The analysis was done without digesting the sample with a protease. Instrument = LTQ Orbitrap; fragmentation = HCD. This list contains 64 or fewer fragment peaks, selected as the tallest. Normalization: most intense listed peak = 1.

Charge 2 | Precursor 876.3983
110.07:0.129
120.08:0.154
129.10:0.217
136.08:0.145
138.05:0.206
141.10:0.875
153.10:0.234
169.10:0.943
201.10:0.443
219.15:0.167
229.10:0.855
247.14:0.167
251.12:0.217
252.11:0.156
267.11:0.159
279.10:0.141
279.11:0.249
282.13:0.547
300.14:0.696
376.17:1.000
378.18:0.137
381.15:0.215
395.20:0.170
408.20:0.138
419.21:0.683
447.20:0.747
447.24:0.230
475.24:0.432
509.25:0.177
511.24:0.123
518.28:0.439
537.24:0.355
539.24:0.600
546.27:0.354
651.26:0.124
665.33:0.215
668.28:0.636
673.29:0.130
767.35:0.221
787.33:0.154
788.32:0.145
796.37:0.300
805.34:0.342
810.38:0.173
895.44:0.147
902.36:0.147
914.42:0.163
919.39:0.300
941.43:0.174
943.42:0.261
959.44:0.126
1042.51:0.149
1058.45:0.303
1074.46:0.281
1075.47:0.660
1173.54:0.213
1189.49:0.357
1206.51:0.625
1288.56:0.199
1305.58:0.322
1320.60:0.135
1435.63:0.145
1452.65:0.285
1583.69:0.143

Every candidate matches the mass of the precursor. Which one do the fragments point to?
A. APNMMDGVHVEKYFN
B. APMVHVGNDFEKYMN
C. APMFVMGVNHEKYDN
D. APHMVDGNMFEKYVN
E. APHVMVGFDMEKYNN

Answer: C
The matched b and y ions number 3 for A, 5 for B, 13 for C, 3 for D and 3 for E.

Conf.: 0.99
Identified fragments: 110.07 [immonium H] | 120.08 [immonium F] | 136.08 [immonium Y] | 141.10 [a2] | 169.10 [b2] | 201.10 [int. PM-CO] | 219.15 [int. FV-CO] | 229.10 [int. PM] | 247.14 [int. FV] | 251.12 [int. MF-CO] | 252.11 [int. NH] | 267.11 [int. HE] | 279.10 [int. YD] | 279.11 [int. MF] | 282.13 [b3-H2O] | 300.14 [b3] | 376.17 [int. PMF] | 378.18 [int. MFV] | 381.15 [int. NHE] | 395.20 [int. HEK] | 408.20 [int. GVNH] | 419.21 [a4] | 447.20 [b4] | 475.24 [int. PMFV] | 509.25 [int. NHEK] | 518.28 [a5] | 539.24 [y4] | 546.27 [b5] | 651.26 [y5-NH3] | 668.28 [y5] | 787.33 [y6-H2O] | 788.32 [y6-NH3] | 805.34 [y6] | 902.36 [y7-NH3] | 919.39 [y7] | 1058.45 [y9-NH3] | 1075.47 [y9] | 1189.49 [y10-NH3] | 1206.51 [y10] | 1288.56 [y11-NH3] | 1305.58 [y11] | 1435.63 [y12-NH3] | 1452.65 [y12] | 1583.69 [y13]